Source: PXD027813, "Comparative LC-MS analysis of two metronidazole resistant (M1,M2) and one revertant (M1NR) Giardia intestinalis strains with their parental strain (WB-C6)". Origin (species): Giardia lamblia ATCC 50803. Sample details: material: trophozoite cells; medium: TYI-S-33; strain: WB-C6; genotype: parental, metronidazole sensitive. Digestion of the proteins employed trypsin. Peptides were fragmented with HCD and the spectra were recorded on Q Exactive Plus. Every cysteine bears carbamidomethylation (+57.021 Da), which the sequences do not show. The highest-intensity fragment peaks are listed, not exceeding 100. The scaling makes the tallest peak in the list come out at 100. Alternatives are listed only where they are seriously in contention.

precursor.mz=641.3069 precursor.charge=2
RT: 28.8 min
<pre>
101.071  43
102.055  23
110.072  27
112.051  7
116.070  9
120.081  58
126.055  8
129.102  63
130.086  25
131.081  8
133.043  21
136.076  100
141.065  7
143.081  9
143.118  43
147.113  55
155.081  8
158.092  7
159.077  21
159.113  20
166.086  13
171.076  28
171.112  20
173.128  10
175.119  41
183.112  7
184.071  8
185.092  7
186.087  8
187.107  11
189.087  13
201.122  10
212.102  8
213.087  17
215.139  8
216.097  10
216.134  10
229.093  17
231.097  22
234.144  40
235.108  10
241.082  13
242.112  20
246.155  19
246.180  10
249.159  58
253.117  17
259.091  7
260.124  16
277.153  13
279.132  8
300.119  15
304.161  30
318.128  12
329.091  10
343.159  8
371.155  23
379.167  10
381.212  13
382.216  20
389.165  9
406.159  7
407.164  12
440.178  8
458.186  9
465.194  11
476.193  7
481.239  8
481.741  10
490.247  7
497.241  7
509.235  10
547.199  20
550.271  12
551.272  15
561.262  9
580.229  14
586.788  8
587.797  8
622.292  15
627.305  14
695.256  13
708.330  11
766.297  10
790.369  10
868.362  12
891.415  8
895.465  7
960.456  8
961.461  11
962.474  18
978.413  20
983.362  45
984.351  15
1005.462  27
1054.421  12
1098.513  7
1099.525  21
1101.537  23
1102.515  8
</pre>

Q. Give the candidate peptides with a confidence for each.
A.
- YLNTYHDEVK: 0.99

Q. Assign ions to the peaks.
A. immonium Y at 136.076, y1-H2O at 129.102, a2 at 249.159, y1 at 147.113, y8 at 1005.462, immonium H at 110.072, y1-NH3 at 130.086, immonium E at 102.055, y5 at 627.305, b2 at 277.153, y2 at 246.180, y6 at 790.369, y7 at 891.415, y4 at 490.247
Probable co-eluting peptide: NNADCFEQER/2 at m/z 641.76, with y1 at 175.119, b2 at 229.093, y2 at 304.161, y4 at 561.262, y5 at 708.330, y6 at 868.362, y8 at 1054.421